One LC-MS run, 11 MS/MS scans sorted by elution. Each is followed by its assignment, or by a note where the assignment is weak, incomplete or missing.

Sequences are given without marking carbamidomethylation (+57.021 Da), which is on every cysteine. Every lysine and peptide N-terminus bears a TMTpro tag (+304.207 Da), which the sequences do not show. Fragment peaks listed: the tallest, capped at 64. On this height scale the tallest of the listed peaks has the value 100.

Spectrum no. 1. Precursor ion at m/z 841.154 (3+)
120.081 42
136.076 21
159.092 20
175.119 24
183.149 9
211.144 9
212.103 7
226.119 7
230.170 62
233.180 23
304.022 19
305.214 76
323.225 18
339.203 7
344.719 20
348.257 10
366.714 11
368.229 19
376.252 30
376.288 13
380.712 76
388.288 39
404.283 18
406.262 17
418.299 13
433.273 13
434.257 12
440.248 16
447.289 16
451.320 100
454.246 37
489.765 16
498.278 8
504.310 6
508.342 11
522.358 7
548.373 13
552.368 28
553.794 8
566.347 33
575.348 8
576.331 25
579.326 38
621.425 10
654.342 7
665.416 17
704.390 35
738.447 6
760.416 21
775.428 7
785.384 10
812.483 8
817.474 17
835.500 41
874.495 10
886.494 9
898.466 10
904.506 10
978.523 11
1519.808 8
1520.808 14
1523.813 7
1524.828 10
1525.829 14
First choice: AAEQISWYKPWTK with an M+1 precursor
Certainty: secure, 99%
Protein match: Acyl-CoA synthetase short-chain family member 3, mitochondrial (Acss3, A0A0G2K047)
Assignments: 136.076 is imm. Y | 159.092 is imm. W | 305.214 is cleaved tag | 348.257 is a1 | 376.252 is b1 | 447.289 is b2 | 451.320 is y1 | 552.368 is y2 | 576.331 is b3 | 704.390 is b4 | 738.447 is y3 | 817.474 is b5 | 835.500 is y4 | 886.494 is b6-H2O | 904.506 is b6

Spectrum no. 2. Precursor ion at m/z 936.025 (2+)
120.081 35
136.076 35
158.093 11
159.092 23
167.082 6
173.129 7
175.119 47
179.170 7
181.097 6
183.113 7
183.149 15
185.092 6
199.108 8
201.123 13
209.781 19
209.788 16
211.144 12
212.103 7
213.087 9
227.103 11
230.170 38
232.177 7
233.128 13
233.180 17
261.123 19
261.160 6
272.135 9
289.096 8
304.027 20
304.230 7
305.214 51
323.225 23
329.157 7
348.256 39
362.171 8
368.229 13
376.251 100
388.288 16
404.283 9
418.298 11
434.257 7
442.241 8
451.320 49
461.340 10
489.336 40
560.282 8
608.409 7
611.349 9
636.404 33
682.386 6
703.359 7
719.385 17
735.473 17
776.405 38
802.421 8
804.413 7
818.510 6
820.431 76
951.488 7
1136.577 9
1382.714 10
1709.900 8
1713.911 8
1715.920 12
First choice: AIFVTVDTPYLGNR with an M+1 precursor
Certainty: secure, 99%
Protein match: 2-Hydroxyacid oxidase 1 (Hao1, B0BNF9)
Assignments: 120.081 is imm. F | 136.076 is imm. Y | 158.093 is y1-NH3 | 173.129 is int VT-CO | 175.119 is y1 | 181.097 is int TP-H2O | 183.113 is int VT-H2O | 199.108 is int TP | 201.123 is int VT | 233.128 is int PY-CO | 261.123 is int PY | 261.160 is int IF | 272.135 is y2-NH3 | 305.214 is cleaved tag | 329.157 is y3-NH3 | 348.256 is a1 | 362.171 is int TPY | 376.251 is b1 | 442.241 is y4-NH3 | 461.340 is a2 | 489.336 is b2 | 608.409 is a3 | 636.404 is b3 | 719.385 is y6 | 735.473 is b4 | 802.421 is y7-H2O | 818.510 is b5-H2O | 820.431 is y7

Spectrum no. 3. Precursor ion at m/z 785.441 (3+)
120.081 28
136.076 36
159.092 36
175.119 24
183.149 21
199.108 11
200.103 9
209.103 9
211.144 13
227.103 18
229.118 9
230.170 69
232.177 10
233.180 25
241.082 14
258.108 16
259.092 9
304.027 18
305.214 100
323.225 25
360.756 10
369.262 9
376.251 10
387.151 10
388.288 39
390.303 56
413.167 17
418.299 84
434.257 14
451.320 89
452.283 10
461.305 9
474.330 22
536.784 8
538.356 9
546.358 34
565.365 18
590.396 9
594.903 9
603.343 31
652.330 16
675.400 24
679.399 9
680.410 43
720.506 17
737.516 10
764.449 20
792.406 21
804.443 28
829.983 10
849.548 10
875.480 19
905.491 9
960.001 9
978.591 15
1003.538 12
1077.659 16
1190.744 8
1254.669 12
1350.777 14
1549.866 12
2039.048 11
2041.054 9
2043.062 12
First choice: IQEEAQCLVEELRK with an M+1 precursor
Certainty: secure, 99%
Assignments: 305.214 is cleaved tag | 360.756 is y3++ | 387.151 is int QEE | 390.303 is a1 | 418.299 is b1 | 451.320 is y1 | 546.358 is b2 | 590.396 is y2-NH3 | 675.400 is b3 | 720.506 is y3 | 804.443 is b4 | 849.548 is y4 | 875.480 is b5 | 960.001 is y13-NH3++ | 978.591 is y5 | 1003.538 is b6 | 1077.659 is y6 | 1190.744 is y7 | 1350.777 is y8 | 1549.866 is y10

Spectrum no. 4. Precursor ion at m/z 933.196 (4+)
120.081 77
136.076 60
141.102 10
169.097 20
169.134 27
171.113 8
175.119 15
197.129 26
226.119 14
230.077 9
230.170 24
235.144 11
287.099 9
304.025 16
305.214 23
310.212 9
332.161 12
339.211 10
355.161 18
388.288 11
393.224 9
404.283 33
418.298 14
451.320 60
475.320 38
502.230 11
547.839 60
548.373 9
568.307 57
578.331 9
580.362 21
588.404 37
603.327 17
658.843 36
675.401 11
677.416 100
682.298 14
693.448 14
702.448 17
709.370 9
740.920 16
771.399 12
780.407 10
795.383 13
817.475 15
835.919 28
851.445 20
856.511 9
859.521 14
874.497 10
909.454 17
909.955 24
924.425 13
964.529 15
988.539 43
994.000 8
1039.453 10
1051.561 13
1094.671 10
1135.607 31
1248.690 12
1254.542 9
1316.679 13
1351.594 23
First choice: LCMAALSHQPQEFPAYVEPTNDEICEAFR with an M+2 precursor
Certainty: secure, 99%
Protein match: Vitamin D-binding protein (Gc, P04276)
Assignments: 120.081 is imm. F | 136.076 is imm. Y | 175.119 is y1 | 305.214 is cleaved tag | 332.161 is int PAY | 355.161 is int PQE | 393.224 is y3 | 418.298 is b1 | 502.230 is int PQEF | 578.331 is b2 | 658.843 is b9++ | 682.298 is y5 | 709.370 is b3 | 771.399 is b11++ | 780.407 is b4 | 795.383 is y6 | 835.919 is b12++ | 851.445 is b5 | 909.454 is b13++ | 909.955 is b13++ 13C | 924.425 is y7 | 964.529 is b6 | 1039.453 is y8 | 1051.561 is b7 | 1254.542 is y10 | 1316.679 is b9 | 1351.594 is y11

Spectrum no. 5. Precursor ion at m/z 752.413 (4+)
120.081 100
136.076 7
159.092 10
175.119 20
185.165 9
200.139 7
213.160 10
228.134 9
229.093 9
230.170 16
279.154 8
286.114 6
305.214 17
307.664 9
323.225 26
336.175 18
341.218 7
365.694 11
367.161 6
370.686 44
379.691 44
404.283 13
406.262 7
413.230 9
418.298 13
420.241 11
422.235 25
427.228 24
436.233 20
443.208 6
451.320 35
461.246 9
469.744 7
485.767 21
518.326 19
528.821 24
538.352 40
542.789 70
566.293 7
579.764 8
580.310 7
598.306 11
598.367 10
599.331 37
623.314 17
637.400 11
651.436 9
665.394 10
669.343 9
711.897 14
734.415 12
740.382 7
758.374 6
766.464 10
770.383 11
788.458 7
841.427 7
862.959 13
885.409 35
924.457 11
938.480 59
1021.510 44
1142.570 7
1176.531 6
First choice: DHGGSIVNIIVLLNNGFPTAAHSGAAR with an M+1 precursor
Certainty: secure, 98%
Protein match: Peroxisomal trans-2-enoyl-CoA reductase (Pecr, Q9WVK3)
Assignments: 120.081 is imm. F | 175.119 is y1 | 185.165 is int IV-CO | 200.139 is int NI-CO | 213.160 is int IV | 228.134 is int NI | 229.093 is int NN | 279.154 is b2++ | 286.114 is int NNG | 305.214 is cleaved tag | 307.664 is b3++ | 336.175 is b4++ | 341.218 is int NII | 370.686 is b5-H2O++ | 379.691 is b5++ | 420.241 is b1 | 427.228 is b6-H2O++ | 436.233 is b6++ | 461.246 is y5 | 469.744 is y10++ | 485.767 is b7++ | 542.789 is b8++ | 598.306 is y6 | 599.331 is b9++ | 669.343 is y7 | 740.382 is y8 | 758.374 is b5 | 841.427 is y9 | 938.480 is y10 | 1142.570 is y12

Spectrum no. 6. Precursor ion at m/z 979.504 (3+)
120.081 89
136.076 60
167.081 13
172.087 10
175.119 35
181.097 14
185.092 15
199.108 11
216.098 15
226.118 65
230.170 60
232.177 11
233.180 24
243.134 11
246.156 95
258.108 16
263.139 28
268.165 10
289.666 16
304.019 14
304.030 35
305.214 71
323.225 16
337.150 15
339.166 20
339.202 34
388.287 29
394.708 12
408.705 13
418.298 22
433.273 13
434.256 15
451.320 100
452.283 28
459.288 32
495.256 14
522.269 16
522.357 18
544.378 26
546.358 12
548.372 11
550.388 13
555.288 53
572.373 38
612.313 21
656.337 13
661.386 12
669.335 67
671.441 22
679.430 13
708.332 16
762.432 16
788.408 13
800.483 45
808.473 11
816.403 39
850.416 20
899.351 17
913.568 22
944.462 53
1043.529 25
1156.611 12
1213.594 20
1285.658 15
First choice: FCGFQVLEPQ(deam)LVYSIGHTPPDAR
Certainty: favoured, 75%
Also possible: FCGFQVLEPQLVYSIGHTPPDAR with an M+1 precursor [outside chance, 15%]
Protein match: NAD(P)H dehydrogenase [quinone] 1 (Nqo1, P05982)
Assignments (top candidate): 120.081 is imm. F | 136.076 is imm. Y | 175.119 is y1 | 181.097 is y3++ | 246.156 is y2 | 305.214 is cleaved tag | 452.283 is b1 | 555.288 is y5 | 612.313 is b2 | 656.337 is y6 | 669.335 is b3 | 788.408 is a4 | 816.403 is b4 | 850.416 is y8 | 944.462 is b5 | 1043.529 is b6 | 1156.611 is b7 | 1213.594 is y11 | 1285.658 is b8

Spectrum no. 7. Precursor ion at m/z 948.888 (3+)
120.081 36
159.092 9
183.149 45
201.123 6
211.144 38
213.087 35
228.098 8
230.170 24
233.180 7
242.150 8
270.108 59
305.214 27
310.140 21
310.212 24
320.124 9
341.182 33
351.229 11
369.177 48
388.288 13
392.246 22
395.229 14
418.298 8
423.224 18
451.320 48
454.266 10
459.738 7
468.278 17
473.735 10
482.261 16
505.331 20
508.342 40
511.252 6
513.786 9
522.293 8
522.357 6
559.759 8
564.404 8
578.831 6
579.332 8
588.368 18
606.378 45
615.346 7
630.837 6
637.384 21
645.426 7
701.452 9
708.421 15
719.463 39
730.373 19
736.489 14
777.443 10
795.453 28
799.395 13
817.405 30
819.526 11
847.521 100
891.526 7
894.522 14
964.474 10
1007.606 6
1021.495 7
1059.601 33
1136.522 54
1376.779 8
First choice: SLTLQPDPIVVPGDVIVSAEGK with an M+2 precursor
Certainty: secure, 99%
Protein match: Ganglioside GM2 activator (Gm2a, A0A8I6A5G9)
Assignments: 270.108 is int PGD | 305.214 is cleaved tag | 310.140 is int PDP | 310.212 is int PIV | 369.177 is int VPGD | 392.246 is b1 | 423.224 is int PDPI | 451.320 is y1 | 482.261 is int PGDVI | 505.331 is b2 | 508.342 is y2 | 522.293 is int PDPIV | 588.368 is b3-H2O | 606.378 is b3 | 637.384 is y3 | 701.452 is b4-H2O | 708.421 is y4 | 719.463 is b4 | 777.443 is y5-H2O | 795.453 is y5 | 819.526 is a5 | 847.521 is b5 | 894.522 is y6 | 1007.606 is y7 | 1059.601 is b7

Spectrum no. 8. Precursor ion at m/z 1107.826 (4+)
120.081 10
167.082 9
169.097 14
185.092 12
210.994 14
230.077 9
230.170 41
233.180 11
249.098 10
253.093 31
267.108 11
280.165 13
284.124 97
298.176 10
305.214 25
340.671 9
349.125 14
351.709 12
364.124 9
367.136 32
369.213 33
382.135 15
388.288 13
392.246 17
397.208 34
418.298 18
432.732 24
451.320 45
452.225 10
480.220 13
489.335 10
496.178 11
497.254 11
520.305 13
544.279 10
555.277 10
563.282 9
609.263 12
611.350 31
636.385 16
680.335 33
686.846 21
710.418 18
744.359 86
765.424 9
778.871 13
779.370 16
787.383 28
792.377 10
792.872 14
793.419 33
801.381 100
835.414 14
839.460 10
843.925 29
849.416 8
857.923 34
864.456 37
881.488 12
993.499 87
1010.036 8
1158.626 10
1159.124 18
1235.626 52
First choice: SQCLAEIEHDNIPADLPSIAADFVEDKEVCK with an M+2 precursor
Certainty: secure, 99%
Protein match: Albumin (Alb, P02770)
Assignments: 120.081 is imm. F | 167.082 is int PS-H2O | 169.097 is int PA | 185.092 is int PS | 230.077 is int DN | 249.098 is int EH-H2O | 253.093 is int HD | 267.108 is int EH | 280.165 is int LPS-H2O | 284.124 is int PAD | 298.176 is int LPS | 305.214 is cleaved tag | 364.124 is int EHD-H2O | 367.136 is int HDN | 369.213 is int PSIA | 382.135 is int EHD | 392.246 is b1 | 397.208 is int IPAD | 451.320 is y1 | 480.220 is int HDNI | 496.178 is int EHDN | 520.305 is b2 | 555.277 is int PSIAAD | 611.350 is y2 | 636.385 is y5++ | 680.335 is b3 | 686.846 is b9++ | 710.418 is y3 | 744.359 is b10++ | 765.424 is a4 | 792.377 is b11-H2O++ | 792.872 is b11-NH3++ | 793.419 is b4 | 801.381 is b11++ | 839.460 is y4 | 849.416 is b12-NH3++ | 857.923 is b12++ | 864.456 is b5 | 881.488 is y9++ | 993.499 is b6 | 1010.036 is y12++ | 1158.626 is y15++ | 1159.124 is y15++ 13C | 1235.626 is b8

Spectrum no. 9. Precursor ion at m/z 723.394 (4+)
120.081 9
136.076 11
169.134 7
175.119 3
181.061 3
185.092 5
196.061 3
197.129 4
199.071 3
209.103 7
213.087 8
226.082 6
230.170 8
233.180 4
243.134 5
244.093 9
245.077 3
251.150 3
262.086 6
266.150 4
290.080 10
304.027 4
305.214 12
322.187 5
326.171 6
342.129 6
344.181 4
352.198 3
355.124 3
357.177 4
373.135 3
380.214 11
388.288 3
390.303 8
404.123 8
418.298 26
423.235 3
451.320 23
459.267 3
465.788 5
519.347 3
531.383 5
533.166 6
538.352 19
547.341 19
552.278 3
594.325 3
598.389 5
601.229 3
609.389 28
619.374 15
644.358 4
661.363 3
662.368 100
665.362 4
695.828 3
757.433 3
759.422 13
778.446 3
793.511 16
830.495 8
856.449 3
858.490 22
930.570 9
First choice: LEDPVCENEILETLHAIASK with an M+1 precursor
Certainty: secure, 99%
Assignments: 169.134 is int PV-CO | 185.092 is int DP-CO | 197.129 is int PV | 209.103 is int HA | 213.087 is int DP | 226.082 is int EN-H2O | 243.134 is int EI | 244.093 is int EN | 245.077 is int ED | 251.150 is int LH | 262.086 is int CE-CO | 290.080 is int CE | 305.214 is cleaved tag | 322.187 is int LHA | 326.171 is int LET-H2O | 342.129 is int EDP | 344.181 is int LET | 352.198 is int TLH | 355.124 is int ENE-H2O | 357.177 is int NEI | 373.135 is int ENE | 390.303 is a1 | 404.123 is int CEN | 418.298 is b1 | 423.235 is int TLHA | 451.320 is y1 | 465.788 is y6++ | 519.347 is a2 | 533.166 is int CENE | 538.352 is y2 | 547.341 is b2 | 609.389 is y3 | 644.358 is b3-H2O | 662.368 is b3 | 759.422 is b4 | 793.511 is y5 | 830.495 is a5 | 858.490 is b5 | 930.570 is y6

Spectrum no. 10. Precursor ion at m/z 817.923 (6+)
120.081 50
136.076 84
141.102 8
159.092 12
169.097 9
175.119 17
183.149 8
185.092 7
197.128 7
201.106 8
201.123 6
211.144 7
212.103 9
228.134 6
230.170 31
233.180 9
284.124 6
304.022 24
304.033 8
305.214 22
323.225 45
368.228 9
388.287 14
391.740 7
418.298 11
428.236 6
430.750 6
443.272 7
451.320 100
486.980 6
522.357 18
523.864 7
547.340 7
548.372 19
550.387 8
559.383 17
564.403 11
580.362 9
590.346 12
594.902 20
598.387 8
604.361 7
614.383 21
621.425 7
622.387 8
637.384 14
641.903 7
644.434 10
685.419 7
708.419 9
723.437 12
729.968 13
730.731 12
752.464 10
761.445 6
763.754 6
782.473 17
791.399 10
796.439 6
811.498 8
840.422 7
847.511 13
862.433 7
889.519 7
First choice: AFVTHGGAN(deam)GVYEAIYHGIPMIGIPMFGEQHDNIAHMVAK
Certainty: outside chance, 35%
Also possible: AFVTHGGANGVYEAIYHGIPMIGIPMFGEQHDNIAHMVAK with an M+1 precursor [outside chance, 25%]
Assignments (top candidate): 120.081 is imm. F | 136.076 is imm. Y | 305.214 is cleaved tag | 430.750 is b5++ | 451.320 is y1 | 522.357 is y2 | 621.425 is y3 | 622.387 is b3 | 723.437 is b4 | 752.464 is y4 | 840.422 is b14++ | 889.519 is y5

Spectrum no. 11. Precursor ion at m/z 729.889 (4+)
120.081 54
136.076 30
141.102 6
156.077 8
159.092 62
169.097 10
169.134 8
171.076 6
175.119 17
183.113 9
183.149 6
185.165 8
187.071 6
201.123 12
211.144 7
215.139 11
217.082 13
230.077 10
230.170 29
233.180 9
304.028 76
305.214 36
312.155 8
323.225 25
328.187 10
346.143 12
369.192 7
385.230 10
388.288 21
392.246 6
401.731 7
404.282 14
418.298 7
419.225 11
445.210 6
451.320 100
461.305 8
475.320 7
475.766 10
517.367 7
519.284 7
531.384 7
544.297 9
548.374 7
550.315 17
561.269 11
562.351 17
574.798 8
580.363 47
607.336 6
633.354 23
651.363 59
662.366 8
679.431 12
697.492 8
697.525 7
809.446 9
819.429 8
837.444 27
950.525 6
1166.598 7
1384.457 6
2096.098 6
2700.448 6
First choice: SGTTWLSEIVDMVLNDGNVEK with an M+1 precursor
Certainty: probable, 90%
Protein match: Sulfotransferase 1B1 (Sult1b1, P52847)
Assignments: 159.092 is imm. W | 305.214 is cleaved tag | 328.187 is int IVD | 346.143 is int VDM | 392.246 is b1 | 445.210 is int VDMV | 451.320 is y1 | 550.315 is b3 | 562.351 is y2-H2O | 580.363 is y2 | 633.354 is b4-H2O | 651.363 is b4 | 679.431 is y3 | 809.446 is a5 | 819.429 is b5-H2O | 837.444 is b5 | 950.525 is b6 | 1166.598 is b8

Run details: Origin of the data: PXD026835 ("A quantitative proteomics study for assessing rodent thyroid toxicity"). The sample material stems from Rattus norvegicus. Sample details: strain: Wistar (RjHan:WI), male; material: liver; fraction: 2. Proteins were proteolysed with trypsin. Mass spectrometer: Q Exactive HF. Fragmentation method: HCD.